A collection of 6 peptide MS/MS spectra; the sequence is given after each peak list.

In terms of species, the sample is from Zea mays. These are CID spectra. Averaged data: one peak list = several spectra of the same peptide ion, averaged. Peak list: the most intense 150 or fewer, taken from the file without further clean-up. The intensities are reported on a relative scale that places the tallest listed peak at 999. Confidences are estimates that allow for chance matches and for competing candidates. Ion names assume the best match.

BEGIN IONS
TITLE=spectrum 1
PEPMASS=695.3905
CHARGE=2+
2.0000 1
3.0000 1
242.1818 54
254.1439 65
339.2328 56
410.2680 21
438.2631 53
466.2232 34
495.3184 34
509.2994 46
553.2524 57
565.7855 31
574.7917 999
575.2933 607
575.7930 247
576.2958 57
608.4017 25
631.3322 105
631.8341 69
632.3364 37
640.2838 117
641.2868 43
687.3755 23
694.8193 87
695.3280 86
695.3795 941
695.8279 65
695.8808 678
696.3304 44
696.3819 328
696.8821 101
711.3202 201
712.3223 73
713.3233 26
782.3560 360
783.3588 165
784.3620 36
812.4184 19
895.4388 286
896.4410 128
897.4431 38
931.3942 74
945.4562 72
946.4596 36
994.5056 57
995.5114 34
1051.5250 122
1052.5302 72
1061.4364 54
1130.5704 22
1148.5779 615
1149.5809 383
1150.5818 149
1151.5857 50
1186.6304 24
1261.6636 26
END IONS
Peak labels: b2 at 242.1818; int PGV at 254.1439; b3 at 339.2328; int PGVIA at 438.2631; y4 at 466.2232; b5 at 495.3184; int PGVIAA at 509.2994; y5 at 553.2524; y12-H2O^2 at 565.7855; y12^2 at 574.7917; y12^2 iso1 at 575.2933; y12^2 iso2 at 575.7930; y12^2 iso3 at 576.2958; b6 at 608.4017; y13^2 at 631.3322; y13^2 iso1 at 631.8341; y13^2 iso2 at 632.3364; y6 at 640.2838; y6 iso1 at 641.2868; precursor^2 at 695.3795; precursor^2 iso1 at 695.8808; precursor^2 iso2 at 696.3819; precursor^2 iso3 at 696.8821; y7 at 711.3202; y7 iso1 at 712.3223; y7 iso2 at 713.3233; y8 at 782.3560; y8 iso1 at 783.3588; y8 iso2 at 784.3620; y9 at 895.4388; y9 iso1 at 896.4410; y9 iso2 at 897.4431; y10 at 994.5056; y10 iso1 at 995.5114; y11 at 1051.5250; y11 iso1 at 1052.5302; y12-H2O at 1130.5704; y12 at 1148.5779; y12 iso1 at 1149.5809; y12 iso2 at 1150.5818; y12 iso3 at 1151.5857; b12 at 1186.6304; y13 at 1261.6636
Match: KIPGVIAASSFDGK - 0.99
Calculated monoisotopic mass: 1388.7664 Da
Residues the ladder does not order: F11-D12, G13-K14

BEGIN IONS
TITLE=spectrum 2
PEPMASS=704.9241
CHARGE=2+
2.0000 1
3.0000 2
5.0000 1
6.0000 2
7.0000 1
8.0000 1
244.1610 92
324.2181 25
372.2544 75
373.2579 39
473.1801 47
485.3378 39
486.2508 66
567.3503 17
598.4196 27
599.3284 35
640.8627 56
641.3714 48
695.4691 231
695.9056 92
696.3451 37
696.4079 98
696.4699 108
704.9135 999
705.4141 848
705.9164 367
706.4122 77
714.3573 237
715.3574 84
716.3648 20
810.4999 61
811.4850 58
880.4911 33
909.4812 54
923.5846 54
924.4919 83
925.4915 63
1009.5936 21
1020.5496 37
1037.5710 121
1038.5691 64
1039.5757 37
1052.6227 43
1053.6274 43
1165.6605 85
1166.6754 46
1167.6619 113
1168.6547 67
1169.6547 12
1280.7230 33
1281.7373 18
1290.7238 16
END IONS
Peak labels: y2 at 244.1610; int PLL at 324.2181; y3 at 372.2544; y3 iso1 at 373.2579; int N(+0.98)ELD at 473.1801; y4 at 485.3378; b4 at 486.2508; y5 at 598.4196; b5 at 599.3284; y11^2 at 640.8627; y11^2 iso1 at 641.3714; y6 at 695.4691; precursor-H2O^2 at 695.9056; b6-H2O at 696.3451; precursor-NH3^2 at 696.4079; precursor^2 at 704.9135; precursor^2 iso1 at 705.4141; precursor^2 iso2 at 705.9164; precursor^2 iso3 at 706.4122; b6 at 714.3573; b6 iso1 at 715.3574; b6 iso2 at 716.3648; y7 at 810.4999; y8 at 923.5846; b8 at 924.4919; b8 iso1 at 925.4915; b9-NH3 at 1020.5496; b9 at 1037.5710; b9 iso1 at 1038.5691; b9 iso2 at 1039.5757; y9 at 1052.6227; y9 iso1 at 1053.6274; b10 at 1165.6605; b10 iso1 at 1166.6754; y10 at 1167.6619; y10 iso1 at 1168.6547; y10 iso2 at 1169.6547; y11 at 1280.7230; y11 iso1 at 1281.7373
Match: KLN(+0.98)ELDPLLKPK - 0.99
Calculated monoisotopic mass: 1407.8337 Da
Residues the ladder does not order: P11-K12

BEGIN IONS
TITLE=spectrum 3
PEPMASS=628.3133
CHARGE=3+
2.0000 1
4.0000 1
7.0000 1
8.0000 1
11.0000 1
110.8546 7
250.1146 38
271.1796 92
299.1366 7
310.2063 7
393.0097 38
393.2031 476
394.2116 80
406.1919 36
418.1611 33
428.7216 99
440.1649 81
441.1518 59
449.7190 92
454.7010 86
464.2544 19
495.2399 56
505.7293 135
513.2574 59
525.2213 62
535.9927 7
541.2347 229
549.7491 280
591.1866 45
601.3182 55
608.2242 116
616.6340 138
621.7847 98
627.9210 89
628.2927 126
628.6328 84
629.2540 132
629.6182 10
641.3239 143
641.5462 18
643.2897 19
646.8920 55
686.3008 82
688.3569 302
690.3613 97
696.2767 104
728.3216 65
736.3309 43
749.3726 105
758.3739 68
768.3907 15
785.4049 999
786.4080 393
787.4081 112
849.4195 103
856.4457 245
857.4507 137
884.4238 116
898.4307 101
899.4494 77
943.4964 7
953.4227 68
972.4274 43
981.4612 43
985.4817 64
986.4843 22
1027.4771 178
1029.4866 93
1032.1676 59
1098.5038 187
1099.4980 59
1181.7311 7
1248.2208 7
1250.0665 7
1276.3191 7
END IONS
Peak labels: y2-NH3 at 271.1796; y7^2 at 393.2031; y8^2 at 428.7216; b7^2 at 449.7190; b8-NH3^2 at 505.7293; b4 at 513.2574; b9-NH3^2 at 541.2347; b9^2 at 549.7491; y5 at 601.3182; y11^2 at 621.7847; b5 at 641.3239; y6 at 688.3569; y7-NH3 at 768.3907; y7 at 785.4049; y7 iso1 at 786.4080; y7 iso2 at 787.4081; y8 at 856.4457; y8 iso1 at 857.4507; b7 at 898.4307; b7 iso1 at 899.4494; y9 at 985.4817; y9 iso1 at 986.4843; b8 at 1027.4771; b9 at 1098.5038; b9 iso1 at 1099.4980
Match: KQQQQQEEAPSTDPIR - 0.90
Calculated monoisotopic mass: 1881.9181 Da
Residues the ladder does not order: K1-Q4, Q6-E7, T12-R16

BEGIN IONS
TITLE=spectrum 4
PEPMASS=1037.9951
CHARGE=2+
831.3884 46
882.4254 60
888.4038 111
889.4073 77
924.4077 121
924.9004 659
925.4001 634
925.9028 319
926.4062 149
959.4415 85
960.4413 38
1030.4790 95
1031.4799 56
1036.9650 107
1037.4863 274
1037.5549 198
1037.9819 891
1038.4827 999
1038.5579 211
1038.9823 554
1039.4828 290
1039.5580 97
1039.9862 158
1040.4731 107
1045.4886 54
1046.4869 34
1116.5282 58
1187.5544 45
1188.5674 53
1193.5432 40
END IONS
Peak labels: y9 at 831.3884; b8 at 882.4254; y10 at 888.4038; y10 iso1 at 889.4073; y19^2 at 924.9004; y19^2 iso1 at 925.4001; y19^2 iso2 at 925.9028; y19^2 iso3 at 926.4062; y11 at 959.4415; y11 iso1 at 960.4413; y12 at 1030.4790; y12 iso1 at 1031.4799; precursor^2 at 1037.9819; precursor^2 iso1 at 1038.4827; precursor^2 iso2 at 1038.9823; precursor^2 iso3 at 1039.4828; b9 at 1045.4886; b9 iso1 at 1046.4869; b10 at 1116.5282; b11 at 1187.5544; b11 iso1 at 1188.5674; y13 at 1193.5432
Match: ILPWGDEAYAAGGSSAAN(+0.98)APR - 0.90
Calculated monoisotopic mass: 2073.9756 Da
Residues the ladder does not order: P3-A8, G13-R21

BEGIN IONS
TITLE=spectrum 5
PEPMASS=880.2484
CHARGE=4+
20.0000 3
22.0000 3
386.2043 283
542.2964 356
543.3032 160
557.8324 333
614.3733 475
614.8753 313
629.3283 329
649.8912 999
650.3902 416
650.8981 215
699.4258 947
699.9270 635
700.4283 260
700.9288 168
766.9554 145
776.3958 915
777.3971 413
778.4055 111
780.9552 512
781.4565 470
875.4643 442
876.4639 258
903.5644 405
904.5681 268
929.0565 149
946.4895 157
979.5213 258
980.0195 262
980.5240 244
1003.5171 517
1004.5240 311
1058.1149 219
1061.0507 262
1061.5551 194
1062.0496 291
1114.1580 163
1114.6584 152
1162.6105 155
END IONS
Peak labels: y5 at 542.2964; y5 iso1 at 543.3032; b11^2 at 557.8324; b12^2 at 614.3733; b12^2 iso1 at 614.8753; y6 at 629.3283; b13^2 at 649.8912; b13^2 iso1 at 650.3902; b13^2 iso2 at 650.8981; b14^2 at 699.4258; b14^2 iso1 at 699.9270; b14^2 iso2 at 700.4283; b14^2 iso3 at 700.9288; y7 at 776.3958; y7 iso1 at 777.3971; y7 iso2 at 778.4055; b15^2 at 780.9552; b15^2 iso1 at 781.4565; y8 at 875.4643; y8 iso1 at 876.4639; b9 at 903.5644; b9 iso1 at 904.5681; y9 at 946.4895; y20^2 at 979.5213; y20^2 iso1 at 980.0195; y20^2 iso2 at 980.5240; y10 at 1003.5171; y10 iso1 at 1004.5240; y21^2 at 1061.0507; y21^2 iso1 at 1061.5551; y21^2 iso2 at 1062.0496
Match: KGHVVVVALPNLAVYPVVSLGIMSAGAVFSGVNPR - 0.90
Calculated monoisotopic mass: 3516.9643 Da
Residues the ladder does not order: K1-L9, P10-N11, P16-A25, G31-R35

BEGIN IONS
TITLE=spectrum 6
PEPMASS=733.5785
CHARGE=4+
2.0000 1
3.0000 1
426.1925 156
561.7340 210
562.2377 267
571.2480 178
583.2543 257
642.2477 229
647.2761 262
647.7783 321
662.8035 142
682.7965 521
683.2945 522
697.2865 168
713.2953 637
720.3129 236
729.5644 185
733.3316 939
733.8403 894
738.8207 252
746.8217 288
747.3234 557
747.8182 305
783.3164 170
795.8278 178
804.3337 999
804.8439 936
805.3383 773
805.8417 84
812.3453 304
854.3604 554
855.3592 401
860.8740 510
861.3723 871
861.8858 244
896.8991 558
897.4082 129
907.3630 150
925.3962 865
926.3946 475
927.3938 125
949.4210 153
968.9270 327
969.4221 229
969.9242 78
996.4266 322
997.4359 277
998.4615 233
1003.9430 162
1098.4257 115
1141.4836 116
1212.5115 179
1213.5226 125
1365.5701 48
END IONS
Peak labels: b12-H2O^2 at 561.7340; b12-NH3^2 at 562.2377; y5 at 642.2477; y11^2 at 647.2761; y25^4 at 647.7783; b14^2 at 662.8035; y12^2 at 682.7965; y12^2 iso1 at 683.2945; y6 at 713.2953; b15^2 at 720.3129; y13^2 at 746.8217; b7 at 783.3164; y14-NH3^2 at 795.8278; y14^2 at 804.3337; y14^2 iso1 at 804.8439; y14^2 iso2 at 805.3383; y14^2 iso3 at 805.8417; b8 at 854.3604; b8 iso1 at 855.3592; y15^2 at 860.8740; y15^2 iso1 at 861.3723; y15^2 iso2 at 861.8858; b9 at 925.3962; b9 iso1 at 926.3946; b9 iso2 at 927.3938; y8 at 949.4210; b10 at 996.4266; b10 iso1 at 997.4359; y19^2 at 1003.9430
Match: LDDNHTSAAASGALDQAETNHVASGC(+57.02)YR - 0.90
Calculated monoisotopic mass: 2930.2849 Da
Residues the ladder does not order: L1-D3, N4-S7, S11-A13, E18-N20, H21-V22, S24-R28